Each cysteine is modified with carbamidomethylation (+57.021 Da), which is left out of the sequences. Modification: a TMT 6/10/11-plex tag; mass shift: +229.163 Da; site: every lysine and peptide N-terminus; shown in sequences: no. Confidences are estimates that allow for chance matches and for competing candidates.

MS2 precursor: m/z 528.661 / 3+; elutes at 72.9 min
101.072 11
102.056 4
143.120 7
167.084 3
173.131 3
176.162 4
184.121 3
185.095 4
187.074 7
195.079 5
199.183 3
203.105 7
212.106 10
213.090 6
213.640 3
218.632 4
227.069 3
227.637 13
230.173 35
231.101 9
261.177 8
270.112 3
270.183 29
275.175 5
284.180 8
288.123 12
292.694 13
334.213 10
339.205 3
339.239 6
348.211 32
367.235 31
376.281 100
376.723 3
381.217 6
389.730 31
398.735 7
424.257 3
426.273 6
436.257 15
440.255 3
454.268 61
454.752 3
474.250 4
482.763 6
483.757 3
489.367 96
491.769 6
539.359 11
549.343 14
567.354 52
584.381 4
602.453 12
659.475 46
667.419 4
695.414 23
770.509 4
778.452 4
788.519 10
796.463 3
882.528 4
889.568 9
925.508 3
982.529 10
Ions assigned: 376.281: y1 +K, 489.367: y2 +L, 602.453: y3 +L, 659.475: y4 +G, 788.519: y5 +E, 889.568: y6 +T, 367.235: b1 +H, 184.121: b1^2+, 454.268: b2 +S, 227.637: b2^2+, 567.354: b3 +L, 284.180: b3^2+, 695.414: b4 +Q, 348.211: b4^2+, 796.463: b5 +T, 398.735: b5^2+, 925.508: b6 +E, 982.529: b7 +G, 491.769: b7^2+, 770.509: y5-H2O, 436.257: b2-H2O, 218.632: b2-H2O^2+, 549.343: b3-H2O, 275.175: b3-H2O^2+, 339.205: b4-H2O^2+, 778.452: b5-H2O, 389.730: b5-H2O^2+, 482.763: b7-H2O^2+, 339.239: a1, 426.273: a2, 539.359: a3, 667.419: a4, 187.074: int(EG), 203.105: int(TE-CO), 213.090: int(TE-H2O), 231.101: int(TE), 270.112: int(TEG-H2O), 288.123: int(TEG), 101.072: immonium Q, 102.056: immonium E, 230.173: intact tag
Best match: HSLQTEGLLK
Reliability: 99%
Alternatives: none in contention
Mods: only the fixed ones | Theoretical neutral mass: 1582.9448 Da | Intensity explained: 84% | Cleavages seen: 9 of 9 | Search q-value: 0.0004 | Species: Desulfitobacterium hafniense | Measured neutral mass: 1582.961 Da | Specificity: one end was not made by the enzyme

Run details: Species of origin: Desulfitobacterium hafniense DCB-2. Desulfitobacterium hafniense strain DCB-2 was grown in six conditions (pyruvate fermentation and five respiratory combinations of electron donors: pyruvate, lactate, H2; and acceptors: fumarate, the organohalide 3-chloro-4-hydroxyphenylacetate) to identify proteins linked to each energy metabolism. Triplicate cultures (18 samples) were split over two TMT10plex sets with a pooled bridge channel, each set fractionated into 12 OFF-Gel fractions. The sample: strain: DCB-2; material: cells; extract: OFF-Gel peptide fraction; fraction: 09. Proteolysis: trypsin. Fragmentation by HCD; spectra measured on Orbitrap Fusion Lumos.